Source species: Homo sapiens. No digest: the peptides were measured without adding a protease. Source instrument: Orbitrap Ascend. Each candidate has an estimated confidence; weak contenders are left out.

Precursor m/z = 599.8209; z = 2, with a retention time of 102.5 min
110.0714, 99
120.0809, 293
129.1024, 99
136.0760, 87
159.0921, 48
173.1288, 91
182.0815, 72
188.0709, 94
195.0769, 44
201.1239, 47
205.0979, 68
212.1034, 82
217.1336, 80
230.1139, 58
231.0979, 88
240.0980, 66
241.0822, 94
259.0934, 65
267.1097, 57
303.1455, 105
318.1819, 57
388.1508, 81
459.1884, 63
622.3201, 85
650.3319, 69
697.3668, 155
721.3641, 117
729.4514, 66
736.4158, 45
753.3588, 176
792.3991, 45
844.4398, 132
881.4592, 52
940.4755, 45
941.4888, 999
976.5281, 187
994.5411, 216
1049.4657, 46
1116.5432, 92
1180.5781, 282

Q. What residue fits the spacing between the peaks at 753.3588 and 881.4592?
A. Subtraction gives 128.1004, which matches the residue mass of lysine (K) (128.0950).

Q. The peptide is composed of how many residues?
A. Number of residues: 9.

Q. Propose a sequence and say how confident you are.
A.
1. HEELLMKLW: fairly confident

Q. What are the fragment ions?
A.
110.0714  imm(H)
159.0921  imm(W)
205.0979  y1
267.1097  b2
318.1819  y2
622.3201  b5
753.3588  b6
881.4592  b7
976.5281  b8-18
994.5411  b8